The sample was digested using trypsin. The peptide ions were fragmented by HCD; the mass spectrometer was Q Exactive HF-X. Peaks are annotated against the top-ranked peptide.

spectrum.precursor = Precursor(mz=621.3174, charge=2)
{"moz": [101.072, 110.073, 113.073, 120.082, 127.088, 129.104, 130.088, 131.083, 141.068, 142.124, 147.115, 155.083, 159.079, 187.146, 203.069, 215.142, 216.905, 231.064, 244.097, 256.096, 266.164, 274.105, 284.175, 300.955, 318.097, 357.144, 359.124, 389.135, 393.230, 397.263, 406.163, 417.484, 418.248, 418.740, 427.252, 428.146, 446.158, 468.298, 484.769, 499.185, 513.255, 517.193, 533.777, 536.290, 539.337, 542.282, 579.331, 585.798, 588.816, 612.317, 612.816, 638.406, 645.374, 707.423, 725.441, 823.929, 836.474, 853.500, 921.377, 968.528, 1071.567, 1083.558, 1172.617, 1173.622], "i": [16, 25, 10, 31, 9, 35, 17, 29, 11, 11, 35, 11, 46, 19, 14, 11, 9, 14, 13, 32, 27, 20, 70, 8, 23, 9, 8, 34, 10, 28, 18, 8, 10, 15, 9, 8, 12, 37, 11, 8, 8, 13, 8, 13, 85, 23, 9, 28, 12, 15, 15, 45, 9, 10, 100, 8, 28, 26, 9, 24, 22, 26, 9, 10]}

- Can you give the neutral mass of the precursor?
  1240.620 Da, which is the difference m/z − 1.00728 multiplied by 2.

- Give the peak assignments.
  imm Q (101.072); imm H (110.073); y1-H2O (129.104); y1-NH3 (130.088); a2 (131.083); b2-H2O (141.068); y1 (147.115); b2 (159.079); internal SD (203.069); internal DD (231.064); internal DQ (244.097); b3-H2O (256.096); y2-H2O (266.164); b3 (274.105); y2 (284.175); internal SDD (318.097); internal DDQ (359.124); b4 (389.135); internal AALH (393.230); y3 (397.263); y8-H2O^2+ (418.248); y8-NH3^2+ (418.740); y8^2+ (427.252); internal SDDQ (446.158); y4 (468.298); y9^2+ (484.769); b5-H2O (499.185); b5 (517.193); y5 (539.337); y10^2+ (542.282); y11^2+ (585.798); p-H2O^2+ (612.317); p-H2O^2+ iso1 (612.816); y6 (638.406); y7-H2O (707.423); y7 (725.441); y8-NH3 (836.474); y8 (853.500); y9 (968.528); y10 (1083.558)

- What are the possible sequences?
  ASDDQSVAALHK, probability 0.99

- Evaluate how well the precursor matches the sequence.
  m/z (calc) = 621.3097; error = +12.4 ppm.

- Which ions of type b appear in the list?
  b2, b3, b4 and b5.